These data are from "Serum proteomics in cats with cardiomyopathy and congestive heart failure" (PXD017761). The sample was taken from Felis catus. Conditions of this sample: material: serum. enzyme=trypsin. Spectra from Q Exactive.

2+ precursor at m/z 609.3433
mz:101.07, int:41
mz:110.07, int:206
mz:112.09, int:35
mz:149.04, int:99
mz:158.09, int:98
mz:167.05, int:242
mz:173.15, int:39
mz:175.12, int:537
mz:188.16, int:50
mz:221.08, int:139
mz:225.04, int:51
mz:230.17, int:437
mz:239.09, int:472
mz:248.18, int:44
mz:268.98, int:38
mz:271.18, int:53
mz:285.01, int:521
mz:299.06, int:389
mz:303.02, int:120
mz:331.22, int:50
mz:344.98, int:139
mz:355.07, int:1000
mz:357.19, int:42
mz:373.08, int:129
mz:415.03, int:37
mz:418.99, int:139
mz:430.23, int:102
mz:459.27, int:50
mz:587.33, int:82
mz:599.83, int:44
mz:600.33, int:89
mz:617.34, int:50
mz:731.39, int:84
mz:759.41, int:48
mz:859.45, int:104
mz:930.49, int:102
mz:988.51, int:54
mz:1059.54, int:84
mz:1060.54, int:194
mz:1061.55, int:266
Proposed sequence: [+229.1629]-TQGTNQALR
Confidence in the match: very high, 99%
Modifications: a TMT 6/10/11-plex tag on the N-terminus
Molecular formula: C47[13C]4H89N16[15N]O17
Matched intensity: 27%
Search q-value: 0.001
Protein: Complement factor B (CFB, A0ABI7YSR0)
Protein positions: 600-608
Species: Felis catus
Specificity: one end was not made by the enzyme
Order not fixed by the main ion series: G3-T4
Ions assigned: 101.07 is Q immonium, 112.09 is R-NH3 immonium, 158.09 is y1-NH3, 175.12 is y1, 230.17 is cleaved tag, 271.18 is y2-NH3, 331.22 is b1, 459.27 is b2, 600.33 is precursor-H2O 2+, 617.34 is b4, 731.39 is b5, 759.41 is y7, 859.45 is b6, 930.49 is b7